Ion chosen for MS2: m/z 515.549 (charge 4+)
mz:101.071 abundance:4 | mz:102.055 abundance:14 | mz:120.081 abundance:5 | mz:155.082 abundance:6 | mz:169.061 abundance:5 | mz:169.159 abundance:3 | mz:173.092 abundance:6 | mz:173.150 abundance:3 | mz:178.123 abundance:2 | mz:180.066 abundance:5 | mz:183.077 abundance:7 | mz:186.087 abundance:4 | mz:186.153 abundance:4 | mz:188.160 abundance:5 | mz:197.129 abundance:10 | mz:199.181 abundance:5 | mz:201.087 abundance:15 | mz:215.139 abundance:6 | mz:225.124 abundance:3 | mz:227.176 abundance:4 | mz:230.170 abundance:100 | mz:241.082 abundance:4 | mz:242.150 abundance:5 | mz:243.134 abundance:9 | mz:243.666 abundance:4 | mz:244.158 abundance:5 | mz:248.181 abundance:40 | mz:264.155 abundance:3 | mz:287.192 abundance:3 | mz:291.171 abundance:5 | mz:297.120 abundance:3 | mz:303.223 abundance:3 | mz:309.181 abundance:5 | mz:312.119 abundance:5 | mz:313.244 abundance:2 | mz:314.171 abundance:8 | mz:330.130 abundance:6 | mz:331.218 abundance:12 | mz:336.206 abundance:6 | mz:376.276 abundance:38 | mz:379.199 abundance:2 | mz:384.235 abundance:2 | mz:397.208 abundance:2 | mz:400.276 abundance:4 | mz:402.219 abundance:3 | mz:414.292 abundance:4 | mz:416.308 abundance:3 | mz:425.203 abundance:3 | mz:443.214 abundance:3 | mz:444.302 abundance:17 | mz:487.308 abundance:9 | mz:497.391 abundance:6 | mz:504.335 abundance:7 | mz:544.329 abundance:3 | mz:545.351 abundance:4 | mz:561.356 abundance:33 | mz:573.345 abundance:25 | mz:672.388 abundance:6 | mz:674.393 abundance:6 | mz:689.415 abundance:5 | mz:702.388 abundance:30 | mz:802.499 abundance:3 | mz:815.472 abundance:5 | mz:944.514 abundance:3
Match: [TMT6plex]-TLEEIEAEILQGQK[TMT6plex]
P(correct): 0.99
Next best: none found
PTMs: a TMT 6/10/11-plex tag on the N-terminus and a TMT 6/10/11-plex tag on K14
Formula: C85[13C]8H157N19[15N]2O30
Theoretical neutral mass: 2058.1614 Da
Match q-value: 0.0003
Source protein: Glycerol-3-phosphate dehydrogenase [NAD(+)] (EHUX00137_LOCUS27898, A0A7S3WME9)
Residues: 321-334
Organism: Emiliania huxleyi
Order taken from the database: A7-I9
Peak assignments: y1 (376.276); y2 (504.335); y3 (561.356); y4 (689.415); y5 (802.499); b1 (331.218); b2 (444.302); b3 (573.345); b4 (702.388); b5 (815.472); b6 (944.514); y2-NH3 (487.308); y2-NH3²⁺ (244.158); y3-NH3 (544.329); y4-NH3 (672.388); a1 (303.223); a2 (416.308); a3 (545.351); a4 (674.393); internal-EAE-H2O (312.119); internal-IEA (314.171); internal-EAE (330.130); internal-EIEA (443.214); Imm-Q (101.071); Imm-E (102.055); whole tag (230.170)

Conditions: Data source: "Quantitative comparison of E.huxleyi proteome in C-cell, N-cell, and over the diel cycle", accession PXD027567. Species of origin: Emiliania huxleyi. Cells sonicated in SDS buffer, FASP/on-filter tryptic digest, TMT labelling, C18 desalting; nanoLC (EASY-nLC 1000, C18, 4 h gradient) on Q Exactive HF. Enzyme: trypsin. The fragmentation method was HCD, and the measurements were made on Q Exactive HF.